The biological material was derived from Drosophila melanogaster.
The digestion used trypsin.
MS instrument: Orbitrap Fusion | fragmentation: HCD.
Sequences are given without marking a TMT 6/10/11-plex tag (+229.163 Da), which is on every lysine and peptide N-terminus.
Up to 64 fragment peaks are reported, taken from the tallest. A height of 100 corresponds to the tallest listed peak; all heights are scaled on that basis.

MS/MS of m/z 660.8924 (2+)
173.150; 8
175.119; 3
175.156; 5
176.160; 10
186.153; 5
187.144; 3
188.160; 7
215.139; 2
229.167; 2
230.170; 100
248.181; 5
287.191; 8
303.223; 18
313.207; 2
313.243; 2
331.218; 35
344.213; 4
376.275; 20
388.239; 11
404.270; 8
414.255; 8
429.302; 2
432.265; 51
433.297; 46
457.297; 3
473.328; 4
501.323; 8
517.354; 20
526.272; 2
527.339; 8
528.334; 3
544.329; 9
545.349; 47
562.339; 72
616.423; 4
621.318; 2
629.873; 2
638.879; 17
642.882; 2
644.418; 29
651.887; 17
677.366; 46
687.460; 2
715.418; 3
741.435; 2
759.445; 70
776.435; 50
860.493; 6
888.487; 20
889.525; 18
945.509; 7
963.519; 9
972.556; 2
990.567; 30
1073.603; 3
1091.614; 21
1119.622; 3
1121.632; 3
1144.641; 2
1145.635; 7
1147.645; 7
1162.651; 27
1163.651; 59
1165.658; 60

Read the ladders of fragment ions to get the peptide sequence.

With m/z 660.8924 and charge 2+, the precursor has a neutral mass of 1319.770 Da.

y series, reading in from the C-terminus, initial value water plus a proton (19.018):
y1 376.275: +357.257 = K(+229.16)
y2 433.297: +57.022 = G
y3 562.339: +129.042 = E
y4 677.366: +115.027 = D
y5 776.435: +99.069 = V
y6 889.525: +113.090 = L/I
y7 990.567: +101.042 = T
Last y ion to MH+: 330.21 = T with the terminal +229.16

Beginning at a proton (1.007), read the b ions from the N-terminus:
b1 331.218: +330.211 = T with the terminal +229.16
b2 432.265: +101.047 = T
b3 545.349: +113.084 = L/I
b4 644.418: +99.069 = V
b5 759.445: +115.027 = D
b6 888.487: +129.042 = E
b7 945.509: +57.022 = G
What is left from the last b ion to MH+ less water: 357.26 = K(+229.16)

So the match is TTIVDEGK, and its mass works out to 1319.770 Da. Caveat: nothing in these steps tells L from I.

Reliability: 0.99
Assignments: 376.275 -> y1 +K | 433.297 -> y2 +G | 562.339 -> y3 +E | 677.366 -> y4 +D | 776.435 -> y5 +V | 889.525 -> y6 +I | 990.567 -> y7 +T | 331.218 -> b1 +T | 432.265 -> b2 +T | 545.349 -> b3 +I | 644.418 -> b4 +V | 759.445 -> b5 +D | 888.487 -> b6 +E | 945.509 -> b7 +G | 544.329 -> y3-H2O | 972.556 -> y7-H2O | 414.255 -> b2-H2O | 527.339 -> b3-H2O | 741.435 -> b5-H2O | 303.223 -> a1 | 404.270 -> a2 | 517.354 -> a3 | 616.423 -> a4 | 860.493 -> a6 | 651.887 -> prec-H2O 2+ | 187.144 -> int(TI-CO) | 215.139 -> int(TI) | 230.170 -> tag ion